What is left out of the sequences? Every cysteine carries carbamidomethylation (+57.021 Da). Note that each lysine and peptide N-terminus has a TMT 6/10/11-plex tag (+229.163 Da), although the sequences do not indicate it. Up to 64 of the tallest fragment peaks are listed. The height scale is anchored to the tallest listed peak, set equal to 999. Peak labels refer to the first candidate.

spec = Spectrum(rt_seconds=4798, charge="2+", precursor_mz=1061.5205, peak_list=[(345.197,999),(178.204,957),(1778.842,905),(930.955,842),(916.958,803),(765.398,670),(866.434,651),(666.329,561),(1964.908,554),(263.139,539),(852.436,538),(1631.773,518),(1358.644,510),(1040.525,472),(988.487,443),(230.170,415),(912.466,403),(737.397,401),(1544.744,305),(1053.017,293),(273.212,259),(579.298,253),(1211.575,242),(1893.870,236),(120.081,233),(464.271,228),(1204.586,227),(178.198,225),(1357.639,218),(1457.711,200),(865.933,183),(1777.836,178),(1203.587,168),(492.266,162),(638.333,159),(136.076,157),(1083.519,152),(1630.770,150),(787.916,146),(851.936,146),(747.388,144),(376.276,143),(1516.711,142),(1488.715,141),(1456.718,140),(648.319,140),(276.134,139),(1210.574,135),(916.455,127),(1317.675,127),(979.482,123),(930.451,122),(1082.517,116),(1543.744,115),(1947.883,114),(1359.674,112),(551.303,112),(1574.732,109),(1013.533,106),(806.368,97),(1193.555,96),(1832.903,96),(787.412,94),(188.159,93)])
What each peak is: 263.139 (y2); 806.368 (y6); 1082.517 (y8); 1210.574 (y9); 1357.639 (y10); 1456.718 (y11); 1543.744 (y12); 1630.770 (y13); 1777.836 (y14); 345.197 (b1); 492.266 (b2); 579.298 (b3); 666.329 (b4); 765.398 (b5); 912.466 (b6); 1040.525 (b7); 1203.587 (b8); 865.933 (b12^2+); 930.451 (b13^2+); 1193.555 (y9-NH3); 648.319 (b4-H2O); 747.388 (b5-H2O); 464.271 (a2); 551.303 (a3); 638.333 (a4); 120.081 (F immonium); 136.076 (Y immonium); 230.170 (intact tag); 1083.519 (y8 M+1); 1204.586 (b8 M+1); 1457.711 (y11 M+1)
Proposed sequence: DFSSVFQYLREEEPF, very strong
PTMs: only the fixed ones
Theoretical neutral mass: 2121.0258 Da
Source protein: 3-hydroxyisobutyrate dehydrogenase, mitochondrial (Hibadh, Q99L13)
Species: Mus musculus
Measured neutral mass: 2121.026 Da

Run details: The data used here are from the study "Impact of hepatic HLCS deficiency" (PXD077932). Source species: Mus musculus. Enzymatic digestion was performed using trypsin. Data were collected with HCD fragmentation on Orbitrap Fusion Lumos.